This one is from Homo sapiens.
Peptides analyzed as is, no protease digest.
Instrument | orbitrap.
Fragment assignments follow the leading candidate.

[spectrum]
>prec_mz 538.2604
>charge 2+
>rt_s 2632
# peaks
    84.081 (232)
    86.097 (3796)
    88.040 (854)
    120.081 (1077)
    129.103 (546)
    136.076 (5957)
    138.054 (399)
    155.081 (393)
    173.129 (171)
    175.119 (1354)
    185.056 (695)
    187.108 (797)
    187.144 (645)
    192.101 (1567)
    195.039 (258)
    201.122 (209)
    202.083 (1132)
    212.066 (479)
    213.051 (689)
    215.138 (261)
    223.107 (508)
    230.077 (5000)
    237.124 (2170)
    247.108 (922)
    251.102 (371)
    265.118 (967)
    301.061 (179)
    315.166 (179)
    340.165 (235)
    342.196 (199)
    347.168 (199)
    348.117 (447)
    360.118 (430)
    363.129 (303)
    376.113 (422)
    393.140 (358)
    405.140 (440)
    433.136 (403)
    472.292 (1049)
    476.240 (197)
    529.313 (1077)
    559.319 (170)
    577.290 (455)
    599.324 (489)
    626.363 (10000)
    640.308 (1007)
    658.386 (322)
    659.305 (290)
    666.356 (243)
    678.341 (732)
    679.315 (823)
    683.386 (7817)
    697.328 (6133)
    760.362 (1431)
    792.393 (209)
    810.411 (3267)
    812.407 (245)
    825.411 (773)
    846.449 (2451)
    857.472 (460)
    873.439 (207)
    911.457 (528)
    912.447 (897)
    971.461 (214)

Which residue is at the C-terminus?
R (arginine).

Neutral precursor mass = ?
The value is 1074.506 Da, the product of (m/z − 1.00728) and 2.

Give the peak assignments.
175.119 -> y1 +R, 472.292 -> y4 +PSL, 529.313 -> y5 +G, 626.363 -> y6 +P, 683.386 -> y7 +G, 342.196 -> y7(2+), 846.449 -> y8 +Y, 230.077 -> b2 +DN, 393.140 -> b3 +Y, 666.356 -> y7-NH3, 212.066 -> b2-H2O, 213.051 -> b2-NH3, 376.113 -> b3-NH3, 433.136 -> b4-NH3, 88.040 -> a1, 202.083 -> a2, 155.081 -> int. GP, 173.129 -> int. SL-CO, 201.122 -> int. SL, 86.097 -> immonium L/I, 136.076 -> immonium Y

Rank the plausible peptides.
DNYGPGPSLR (confident, 98%)

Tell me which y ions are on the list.
y1, y4, y5, y6, y7 and y8.